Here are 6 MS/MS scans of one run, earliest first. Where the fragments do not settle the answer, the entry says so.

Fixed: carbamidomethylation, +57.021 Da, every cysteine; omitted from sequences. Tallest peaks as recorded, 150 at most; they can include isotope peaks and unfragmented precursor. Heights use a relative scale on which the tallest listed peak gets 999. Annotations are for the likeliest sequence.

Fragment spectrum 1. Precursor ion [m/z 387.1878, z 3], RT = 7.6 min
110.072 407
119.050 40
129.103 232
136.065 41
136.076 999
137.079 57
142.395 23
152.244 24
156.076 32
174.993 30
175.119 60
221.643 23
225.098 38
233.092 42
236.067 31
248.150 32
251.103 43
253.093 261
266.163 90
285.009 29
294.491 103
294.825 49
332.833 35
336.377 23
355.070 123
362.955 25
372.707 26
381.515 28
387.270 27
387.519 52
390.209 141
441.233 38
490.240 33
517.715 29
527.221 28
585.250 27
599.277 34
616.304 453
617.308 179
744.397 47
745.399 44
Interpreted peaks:
Imm-H	110.072
Imm-Y	136.076
Imm-Y 13C	137.079
y1	175.119
int DH-CO	225.098
a2	251.103
int DH	253.093
int HK	266.163
y7(3+)	294.491
y7(3+) 13C	294.825
y8(3+)	332.833
y6(2+)	372.707
parent-NH3(3+)	381.515
y3	390.209
y7(2+)	441.233
b4-NH3	527.221
y5-NH3	599.277
y5	616.304
y5 13C	617.308
y6	744.397
y6 13C	745.399
Leading candidate: YDHKPESQR [0.85]

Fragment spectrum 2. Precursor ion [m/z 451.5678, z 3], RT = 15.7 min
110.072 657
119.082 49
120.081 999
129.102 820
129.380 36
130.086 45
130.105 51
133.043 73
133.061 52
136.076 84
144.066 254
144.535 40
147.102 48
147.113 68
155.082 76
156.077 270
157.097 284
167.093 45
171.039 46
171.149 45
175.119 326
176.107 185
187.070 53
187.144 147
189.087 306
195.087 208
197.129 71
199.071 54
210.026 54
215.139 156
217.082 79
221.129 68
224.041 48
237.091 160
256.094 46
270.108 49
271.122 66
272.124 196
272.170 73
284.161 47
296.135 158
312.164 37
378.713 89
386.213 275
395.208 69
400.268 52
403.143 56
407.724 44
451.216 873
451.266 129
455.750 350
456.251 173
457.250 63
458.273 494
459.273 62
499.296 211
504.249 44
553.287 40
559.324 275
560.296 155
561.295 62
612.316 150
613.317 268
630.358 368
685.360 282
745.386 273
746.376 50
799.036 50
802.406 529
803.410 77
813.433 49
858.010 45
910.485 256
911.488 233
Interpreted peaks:
Imm-H	110.072
Imm-F	120.081
Imm-C(cam)	133.043
y1	175.119
a2	221.129
y2	272.170
int TGH	296.135
y6(2+)	378.713
y3	400.268
y8(2+)	455.750
y8(2+) 13C	456.251
y4	560.296
y4 13C	561.295
y7	813.433
y8	910.485
y8 13C	911.488
Leading candidate: FTGHPGPVCKPR [0.95]

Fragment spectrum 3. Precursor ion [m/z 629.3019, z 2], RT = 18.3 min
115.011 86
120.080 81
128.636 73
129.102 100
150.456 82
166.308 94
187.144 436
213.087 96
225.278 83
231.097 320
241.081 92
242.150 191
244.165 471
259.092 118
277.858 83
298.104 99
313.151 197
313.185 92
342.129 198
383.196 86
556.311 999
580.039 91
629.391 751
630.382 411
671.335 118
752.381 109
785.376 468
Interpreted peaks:
y1-H2O	129.102
int DP	213.087
a2	231.097
b2-H2O	241.081
y2	244.165
b2	259.092
int PTN	313.151
b3-H2O	342.129
y5	556.311
y6	671.335
y7	785.376
Leading candidate: EETINDPTNPK [0.98]

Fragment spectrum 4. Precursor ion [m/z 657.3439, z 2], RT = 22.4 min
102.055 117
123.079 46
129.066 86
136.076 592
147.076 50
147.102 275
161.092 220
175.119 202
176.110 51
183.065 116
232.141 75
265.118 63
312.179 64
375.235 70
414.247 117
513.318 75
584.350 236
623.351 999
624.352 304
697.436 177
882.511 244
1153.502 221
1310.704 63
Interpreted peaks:
Imm-E	102.055
a2	147.076
y1	175.119
y4	414.247
y5	513.318
y6	584.350
y7	697.436
y9	882.511
Leading candidate: SSEQGQLAVAPAR [0.99]

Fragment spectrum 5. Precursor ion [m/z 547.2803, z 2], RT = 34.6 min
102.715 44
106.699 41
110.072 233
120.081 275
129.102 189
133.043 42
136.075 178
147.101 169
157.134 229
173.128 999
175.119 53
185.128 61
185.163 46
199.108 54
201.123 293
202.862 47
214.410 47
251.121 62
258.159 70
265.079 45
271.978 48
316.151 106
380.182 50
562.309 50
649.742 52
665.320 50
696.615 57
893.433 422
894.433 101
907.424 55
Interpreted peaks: -
Leading candidate: no peptide assigned

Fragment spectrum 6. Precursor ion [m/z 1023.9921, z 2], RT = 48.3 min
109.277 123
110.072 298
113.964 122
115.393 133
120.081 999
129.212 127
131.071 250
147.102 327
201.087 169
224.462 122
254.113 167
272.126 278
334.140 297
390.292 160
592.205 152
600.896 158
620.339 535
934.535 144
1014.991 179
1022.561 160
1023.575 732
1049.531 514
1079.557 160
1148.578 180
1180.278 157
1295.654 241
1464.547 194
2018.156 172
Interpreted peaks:
Imm-F	120.081
b2	201.087
b3-H2O	254.113
b3	272.126
int AFD	334.140
y5	620.339
parent-H2O(2+)	1014.991
y9	1049.531
y10	1148.578
y11	1295.654
Leading candidate: EAAFDFAFVDADKPNYVK [0.90]

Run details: The sample derives from Oryza sativa. The study identifies proteins that bind the rice protein MHZ9 by immunoprecipitation and mass spectrometry. Ethylene-treated etiolated seedlings expressing GFP-MHZ9 were to be compared with wild-type seedlings as negative control. Sample conditions: material: etiolated seedlings; treatment: ethylene; dose: 10 μL/L; time: 8 h ethylene, 2-day-old seedlings; extract: GFP-Trap immunoprecipitation. Protein cleavage by trypsin. Instrument | Q Exactive.